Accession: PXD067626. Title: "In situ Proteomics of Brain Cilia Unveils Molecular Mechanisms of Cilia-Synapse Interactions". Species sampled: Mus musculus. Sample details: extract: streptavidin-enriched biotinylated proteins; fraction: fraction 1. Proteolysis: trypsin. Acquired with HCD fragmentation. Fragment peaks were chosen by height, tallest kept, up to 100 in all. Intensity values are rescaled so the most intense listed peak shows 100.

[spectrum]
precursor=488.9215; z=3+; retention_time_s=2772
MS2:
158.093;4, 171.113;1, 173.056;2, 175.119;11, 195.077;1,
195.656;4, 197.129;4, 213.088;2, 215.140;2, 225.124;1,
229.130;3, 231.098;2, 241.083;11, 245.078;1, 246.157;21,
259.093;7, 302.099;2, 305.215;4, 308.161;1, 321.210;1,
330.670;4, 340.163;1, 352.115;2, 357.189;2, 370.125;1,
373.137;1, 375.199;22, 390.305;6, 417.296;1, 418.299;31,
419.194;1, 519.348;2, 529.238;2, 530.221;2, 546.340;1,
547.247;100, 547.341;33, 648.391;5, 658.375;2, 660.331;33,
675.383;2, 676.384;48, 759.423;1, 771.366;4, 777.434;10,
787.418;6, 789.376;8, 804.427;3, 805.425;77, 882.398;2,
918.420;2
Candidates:
  (+304.21)-IEEELGDEAR (99%)
PTMs: a TMTpro tag on the N-terminus
Share of listed intensity explained: 93%
Cleavages seen: 8 of 9
Protein match: Gamma-enolase (Eno2, P17183)
Taxon: Mus musculus
Interpreted peaks: 158.093: y1-NH3+ | 171.113: internal LG | 173.056: internal GD | 175.119: y1+ | 229.130: y2-NH3+ | 231.098: internal EE-CO | 241.083: internal EE-H2O | 245.078: internal DE | 246.157: y2+ | 259.093: internal EE | 302.099: internal GDE | 305.215: intact tag | 330.670: y6++ | 357.189: y3-H2O+ | 373.137: internal GDEA | 375.199: y3+ | 390.305: a1+ | 418.299: b1+ | 519.348: a2+ | 529.238: y5-H2O+ | 530.221: y5-NH3+ | 547.247: y5+ | 547.341: b2+ | 648.391: a3+ | 658.375: b3-H2O+ | 660.331: y6+ | 676.384: b3+ | 771.366: y7-H2O+ | 777.434: a4+ | 787.418: b4-H2O+ | 789.376: y7+ | 805.425: b4+ | 918.420: y8+